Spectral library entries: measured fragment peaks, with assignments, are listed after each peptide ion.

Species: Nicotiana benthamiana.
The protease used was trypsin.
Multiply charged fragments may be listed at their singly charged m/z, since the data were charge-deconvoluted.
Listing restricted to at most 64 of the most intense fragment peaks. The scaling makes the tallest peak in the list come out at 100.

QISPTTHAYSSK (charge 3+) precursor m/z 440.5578
101.071 = 10 [a1]
102.055 = 14
110.071 = 33 [H immonium]
120.081 = 19
129.066 = 10
129.102 = 63 [y1-H2O]
130.086 = 34 [y1-NH3]
136.076 = 53 [Y immonium]
141.066 = 9
147.113 = 96 [y1]
155.118 = 11
157.097 = 8
159.077 = 13
173.128 = 11
175.119 = 14
177.102 = 9
185.092 = 11
186.087 = 7
187.071 = 13
196.144 = 12
197.128 = 36
201.123 = 7
203.102 = 13
207.112 = 6
214.155 = 19 [a2]
218.150 = 6
219.116 = 35
234.145 = 7 [y2]
247.110 = 11
267.149 = 31
294.181 = 24
295.145 = 11
312.156 = 8 [b3-NH3]
331.197 = 6
341.190 = 10
346.671 = 12 [y6++]
348.706 = 7
392.217 = 12
432.246 = 6
484.240 = 12 [y4]
489.267 = 7
515.318 = 13
530.758 = 8 [y10-H2O++]
555.277 = 20 [y5]
630.346 = 9
634.333 = 51
649.391 = 7
680.325 = 6
692.329 = 11 [y6]
693.353 = 8
717.375 = 14
733.385 = 6
743.383 = 16
767.362 = 8
793.384 = 14 [y7]
816.442 = 19
879.431 = 62
879.501 = 43
894.431 = 23 [y8]
991.483 = 100 [y9]
1068.515 = 22 [b10-H2O]
1078.518 = 59 [y10]
1283.634 = 14
1301.647 = 85
Confidence in the match: 0.99

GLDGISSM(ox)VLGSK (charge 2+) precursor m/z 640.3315
101.071 = 16
110.071 = 9
120.081 = 14
129.102 = 24 [y1-H2O]
130.086 = 8 [y1-NH3]
136.076 = 19
143.118 = 37 [a2]
147.113 = 14 [y1]
171.113 = 19 [b2]
173.128 = 66
175.119 = 12
185.165 = 6
187.144 = 17
201.123 = 37
212.103 = 9
213.160 = 7
215.139 = 11
234.145 = 7 [y2]
253.130 = 14
258.145 = 6 [a3]
270.145 = 16
286.139 = 9 [b3]
291.166 = 8 [y3]
298.140 = 14
314.207 = 5
325.187 = 8
343.161 = 14 [b4]
352.198 = 8
426.198 = 7
428.281 = 5
456.293 = 17
483.220 = 20
483.790 = 7
492.305 = 8
584.387 = 7
632.357 = 7
650.293 = 7
651.300 = 10
685.435 = 31
737.387 = 10 [y7]
750.367 = 10
760.420 = 21 [y8-CH4SO]
798.521 = 6
814.478 = 14
824.416 = 55 [y8]
842.341 = 6
855.540 = 45
882.396 = 6
927.563 = 6
964.456 = 6
965.461 = 31
983.598 = 12
994.518 = 11 [y10]
1045.548 = 7 [y11-CH4SO]
1064.622 = 9
1066.515 = 15
1078.546 = 18
1094.493 = 14
1109.553 = 14 [y11]
1244.676 = 7
1280.733 = 100
1603.746 = 6
1652.835 = 10
1717.831 = 34
Confidence in the match: 0.99

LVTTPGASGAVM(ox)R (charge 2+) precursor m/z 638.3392
101.071 = 1
110.071 = 1
120.081 = 1
129.102 = 5
130.086 = 1
136.076 = 2
147.113 = 3
155.081 = 2 [int(PG)]
171.113 = 1 [int(AV)]
173.128 = 1 [int(VT-CO)]
175.108 = 4 [int(TT-CO)]
175.119 = 5 [y1]
185.092 = 7 [int(TT-H2O)]
185.165 = 23 [a2]
187.108 = 3
201.123 = 2 [int(VT)]
203.103 = 3 [int(TT)]
213.160 = 16 [b2]
215.139 = 1
226.118 = 1 [int(PGA)]
258.145 = 1
284.161 = 1
296.197 = 4 [b3-H2O]
312.156 = 1
314.208 = 5 [b3]
322.187 = 2
352.220 = 1
370.231 = 1
371.228 = 1
397.244 = 10 [b4-H2O]
403.237 = 2
430.266 = 1
435.270 = 2
494.284 = 1
501.244 = 2
514.253 = 4
549.281 = 2 [y5]
562.297 = 1
574.303 = 2
597.819 = 1
606.289 = 1
620.332 = 4
621.306 = 1
636.313 = 4 [y6]
643.352 = 1 [y7-CH4SO]
700.374 = 2 [y8-CH4SO]
707.353 = 2 [y7]
764.369 = 6 [y8]
794.429 = 1
797.426 = 33 [y9-CH4SO]
861.424 = 100 [y9]
898.474 = 2 [y10-CH4SO]
904.468 = 1
962.474 = 14 [y10]
999.524 = 7 [y11-CH4SO]
1032.594 = 5
1063.517 = 14 [y11]
1176.611 = 7
1257.644 = 2
1276.639 = 3
Confidence in the match: 0.99